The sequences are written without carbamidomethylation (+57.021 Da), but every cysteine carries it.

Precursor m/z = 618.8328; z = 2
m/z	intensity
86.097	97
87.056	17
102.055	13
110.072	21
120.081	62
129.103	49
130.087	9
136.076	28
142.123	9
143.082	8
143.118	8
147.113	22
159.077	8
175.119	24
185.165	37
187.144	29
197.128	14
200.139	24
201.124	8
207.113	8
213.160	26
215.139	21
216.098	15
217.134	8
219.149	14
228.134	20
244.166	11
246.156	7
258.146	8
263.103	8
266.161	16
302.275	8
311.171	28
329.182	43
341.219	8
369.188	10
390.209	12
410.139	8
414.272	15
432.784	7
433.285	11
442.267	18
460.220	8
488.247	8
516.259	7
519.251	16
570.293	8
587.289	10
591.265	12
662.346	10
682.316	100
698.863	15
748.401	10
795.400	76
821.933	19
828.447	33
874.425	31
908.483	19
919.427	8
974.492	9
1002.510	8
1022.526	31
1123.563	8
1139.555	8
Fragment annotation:
y1 +R	175.119
y3 +NT	390.209
y4 +E	519.251
y5 +Y	682.316
y6 +I	795.400
y7 +L	908.483
y8 +N	1022.526
b2 +LT	215.139
b3 +N	329.182
b4 +L	442.267
b2-H2O	197.128
b3-H2O	311.171
a2	187.144
a4	414.272
NL-CO internal	200.139
TN internal	216.098
NL internal	228.134
NLI internal	341.219
immonium L/I	86.097
immonium N	87.056
immonium E	102.055
immonium Y	136.076
Best candidate: LTNLIYENTR - 99%
Theoretical neutral mass: 1235.6510 Da
Precursor mass error: +0.0 ppm
Bonds covered: 7 of 9
From protein: Uncharacterized protein (Esi_0430_0005, D8LN90)
Position in protein: 631-640
Protein's organism: Ectocarpus siliculosus
Neutral mass: 1235.651 Da
Order taken from the database: L1-T2, N8-T9

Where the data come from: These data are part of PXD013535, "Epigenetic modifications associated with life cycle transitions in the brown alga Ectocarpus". This sample is of Ectocarpus siliculosus origin. Recorded for this sample: strain: Ec32; material: histones from isolated nuclei; extract: acid-extracted histones, SDS-PAGE gel band, protease digest. The peptides result from digestion with trypsin. Mass spectrometer: Q Exactive HF-X. Fragmentation method: HCD.